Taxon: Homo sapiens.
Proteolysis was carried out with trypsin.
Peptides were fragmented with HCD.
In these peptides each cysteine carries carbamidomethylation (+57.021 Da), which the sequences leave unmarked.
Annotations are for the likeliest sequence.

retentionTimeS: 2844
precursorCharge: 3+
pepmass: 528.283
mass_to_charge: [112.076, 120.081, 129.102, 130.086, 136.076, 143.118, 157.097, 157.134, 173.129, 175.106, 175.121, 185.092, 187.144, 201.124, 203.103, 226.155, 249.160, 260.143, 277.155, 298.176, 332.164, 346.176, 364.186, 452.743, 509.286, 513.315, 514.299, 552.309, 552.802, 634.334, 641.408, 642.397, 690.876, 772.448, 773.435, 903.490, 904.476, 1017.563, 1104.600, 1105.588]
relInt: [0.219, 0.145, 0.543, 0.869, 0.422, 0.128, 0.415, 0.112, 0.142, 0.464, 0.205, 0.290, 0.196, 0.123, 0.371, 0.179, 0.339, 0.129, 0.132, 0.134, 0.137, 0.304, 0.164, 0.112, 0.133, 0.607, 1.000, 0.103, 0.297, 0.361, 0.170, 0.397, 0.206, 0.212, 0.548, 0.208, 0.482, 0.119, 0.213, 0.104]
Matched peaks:
- imm Y, 136.08
- int SL-CO, 173.13
- a_2, 175.11
- y_1, 175.12
- b_2-H2O, 185.09
- int SL, 201.12
- b_2, 203.10
- int KP, 226.16
- int LY-CO, 249.16
- int MK, 260.14
- int LY, 277.16
- b_3-H2O, 298.18
- int SLM, 332.16
- int LYS-H2O, 346.18
- int LYS, 364.19
- y_7²⁺, 452.74
- y_8²⁺, 509.29
- y_4, 514.30
- y_9²⁺, 552.80
- y_10²⁺, 634.33
- y_5, 642.40
- y_11²⁺, 690.88
- y_6, 773.44
- y_7, 904.48
- y_8, 1017.56
- y_9, 1104.60
Leading candidate: TTLYSLMMKPIQ[Deamidated]R (0.99)
Mods: deamidation on Q12
Chemical formula: C70H119N17O20S2
Monoisotopic mass: 1581.8259 Da
Share of listed intensity explained: 65%
Bond coverage: 9 of 12
From protein: Rho guanine nucleotide exchange factor 10 (ARHGEF10, O15013)
Protein positions: 554-566
Organism: Homo sapiens
Precursor neutral mass: 1581.827 Da